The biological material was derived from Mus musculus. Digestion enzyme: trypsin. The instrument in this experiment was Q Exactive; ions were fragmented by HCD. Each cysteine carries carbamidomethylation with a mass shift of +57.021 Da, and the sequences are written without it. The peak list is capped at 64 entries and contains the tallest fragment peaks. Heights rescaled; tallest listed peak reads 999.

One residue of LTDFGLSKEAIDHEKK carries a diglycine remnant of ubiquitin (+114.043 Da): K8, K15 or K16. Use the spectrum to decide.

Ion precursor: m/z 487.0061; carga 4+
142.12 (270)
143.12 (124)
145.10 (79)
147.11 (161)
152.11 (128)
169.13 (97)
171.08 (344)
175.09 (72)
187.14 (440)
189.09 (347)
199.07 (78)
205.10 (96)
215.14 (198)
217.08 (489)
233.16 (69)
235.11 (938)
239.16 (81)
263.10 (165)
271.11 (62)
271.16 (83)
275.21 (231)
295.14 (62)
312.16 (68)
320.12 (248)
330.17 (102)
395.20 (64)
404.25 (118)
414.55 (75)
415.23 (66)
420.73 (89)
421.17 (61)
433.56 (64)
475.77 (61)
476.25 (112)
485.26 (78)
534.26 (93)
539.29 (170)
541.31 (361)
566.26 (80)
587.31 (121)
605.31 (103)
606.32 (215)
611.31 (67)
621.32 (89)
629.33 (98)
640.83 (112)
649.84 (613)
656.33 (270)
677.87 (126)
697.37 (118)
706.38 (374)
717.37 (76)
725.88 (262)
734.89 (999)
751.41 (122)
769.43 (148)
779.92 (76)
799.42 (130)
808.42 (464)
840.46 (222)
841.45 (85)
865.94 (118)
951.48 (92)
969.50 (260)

K8 carries the modification: LTDFGLSK[GG]EAIDHEKK. Placement on K8 fits y4 at 541.31, y5 at 656.33 and y8 at 969.50; placement on K15 does not. A fit to y4 at 541.31, y5 at 656.33 and y8 at 969.50 is obtained with K8 and not with K16.

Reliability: near certain
Fragment ions:
147.11	y1 +K
275.21	y2 +K
404.25	y3 +E
541.31	y4 +H
271.16	y4++
656.33	y5 +D
769.43	y6 +I
840.46	y7 +A
420.73	y7++
969.50	y8 +E
485.26	y8++
606.32	y9++ +K[GG]
649.84	y10++ +S
433.56	y10+++
706.38	y11++ +L
734.89	y12++ +G
808.42	y13++ +F
539.29	y13+++
865.94	y14++ +D
611.31	y15+++ +T
215.14	b2 +LT
534.26	b5 +DFG
751.41	y6-H2O
951.48	y8-H2O
476.25	y8-H2O++
640.83	y10-H2O++
697.37	y11-H2O++
725.88	y12-H2O++
799.42	y13-H2O++
312.16	b3-H2O
629.33	b6-H2O
187.14	a2
189.09	int TD-CO
199.07	int TD-H2O
205.10	int FG
217.08	int TD
235.11	int DF-CO
263.10	int DF
320.12	int DFG
395.20	int HEK
421.17	int TDFG